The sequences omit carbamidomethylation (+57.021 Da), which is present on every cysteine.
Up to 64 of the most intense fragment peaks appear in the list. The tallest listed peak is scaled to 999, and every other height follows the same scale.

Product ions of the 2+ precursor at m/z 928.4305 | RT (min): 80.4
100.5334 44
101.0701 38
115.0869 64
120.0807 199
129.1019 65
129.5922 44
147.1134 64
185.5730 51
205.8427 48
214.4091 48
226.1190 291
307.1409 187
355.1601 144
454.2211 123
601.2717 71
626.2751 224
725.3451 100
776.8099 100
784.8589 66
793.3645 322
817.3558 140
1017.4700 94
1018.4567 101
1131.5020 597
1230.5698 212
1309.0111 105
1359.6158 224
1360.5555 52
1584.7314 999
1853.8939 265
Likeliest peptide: VGDPQEVNSITDFFCK
How sure: 0.99
PTMs: only the fixed ones | Molecular formula: C81H122N20O28S | Bond coverage: 9 of 15 | Precursor neutral mass: 1854.846 Da
Peak annotations: 101.0701 imm(Q), 120.0807 imm(F), 129.1019 a2, 147.1134 y1, 226.1190 internal-PQ, 307.1409 y2, 355.1601 internal-PQE, 601.2717 y4, 626.2751 b6, 725.3451 b7, 817.3558 y6, 1017.4700 y8, 1131.5020 y9, 1230.5698 y10, 1359.6158 y11, 1584.7314 y13

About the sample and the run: Material from Drosophila melanogaster was analysed. Digest: trypsin. Mass spectrometer used: Q Exactive.